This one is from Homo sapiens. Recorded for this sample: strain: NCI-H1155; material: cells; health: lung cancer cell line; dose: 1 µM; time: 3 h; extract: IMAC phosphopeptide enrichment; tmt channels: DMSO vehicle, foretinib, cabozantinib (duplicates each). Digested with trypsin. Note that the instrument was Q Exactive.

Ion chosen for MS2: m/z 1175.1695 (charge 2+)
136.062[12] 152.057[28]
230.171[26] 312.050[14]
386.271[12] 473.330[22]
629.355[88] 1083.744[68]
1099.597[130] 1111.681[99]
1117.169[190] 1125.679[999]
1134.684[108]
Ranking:
#1 [TMT6plex]-RAGDLLEDS[Phospho]PK[TMT6plex]RPK[TMT6plex] [very likely, 90%]
Modified residues: a TMT 6/10/11-plex tag on the N-terminus, phosphorylation on S9, a TMT 6/10/11-plex tag on K11 and a TMT 6/10/11-plex tag on K14 | Chemical formula: C91[13C]12H177N25[15N]3O31P | Error: +2.5 ppm | Intensity explained: 19% | Backbone bonds with an ion: 5 of 13 | Taxon: Homo sapiens | Neutral mass: 2348.324 Da
Ions assigned:
- b8, 1099.597
- b4, 629.355
- y5, 1083.744
- whole tag, 230.171
- y2, 473.330
- b1, 386.271